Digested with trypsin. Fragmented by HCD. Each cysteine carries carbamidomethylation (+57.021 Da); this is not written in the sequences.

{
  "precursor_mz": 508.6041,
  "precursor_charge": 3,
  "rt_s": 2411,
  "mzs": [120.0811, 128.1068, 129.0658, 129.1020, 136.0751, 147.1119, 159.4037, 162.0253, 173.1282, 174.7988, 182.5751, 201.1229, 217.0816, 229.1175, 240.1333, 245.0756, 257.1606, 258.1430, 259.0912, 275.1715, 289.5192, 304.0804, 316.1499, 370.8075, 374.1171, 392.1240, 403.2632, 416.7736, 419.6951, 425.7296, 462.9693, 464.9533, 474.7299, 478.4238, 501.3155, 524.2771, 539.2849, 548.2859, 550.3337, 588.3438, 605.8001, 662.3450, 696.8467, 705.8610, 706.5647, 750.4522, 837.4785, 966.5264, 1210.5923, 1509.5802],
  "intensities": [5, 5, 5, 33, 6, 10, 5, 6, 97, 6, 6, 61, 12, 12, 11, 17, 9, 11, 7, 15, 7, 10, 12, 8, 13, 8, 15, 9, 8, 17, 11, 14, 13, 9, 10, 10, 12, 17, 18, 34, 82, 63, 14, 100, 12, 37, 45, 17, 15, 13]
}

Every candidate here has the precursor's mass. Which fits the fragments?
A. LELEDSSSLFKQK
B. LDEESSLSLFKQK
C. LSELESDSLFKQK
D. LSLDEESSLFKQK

The answer is D.

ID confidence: almost certain, 99%
Ions assigned: 120.0811 [imm(F)] | 129.1020 [y1-H2O] | 147.1119 [y1] | 173.1282 [a2] | 201.1229 [b2] | 217.0816 [internal ES] | 229.1175 [internal LD] | 245.0756 [internal DE] | 257.1606 [y2-H2O] | 258.1430 [y2-NH3] | 259.0912 [internal EE] | 275.1715 [y2] | 316.1499 [internal SLD] | 374.1171 [internal DEE] | 403.2632 [y3] | 539.2849 [y9-H2O^2] | 548.2859 [y9^2] | 550.3337 [y4] | 605.8001 [y10^2] | 662.3450 [y11^2] | 696.8467 [y12-H2O^2] | 705.8610 [y12^2] | 750.4522 [y6] | 837.4785 [y7] | 966.5264 [y8] | 1210.5923 [y10]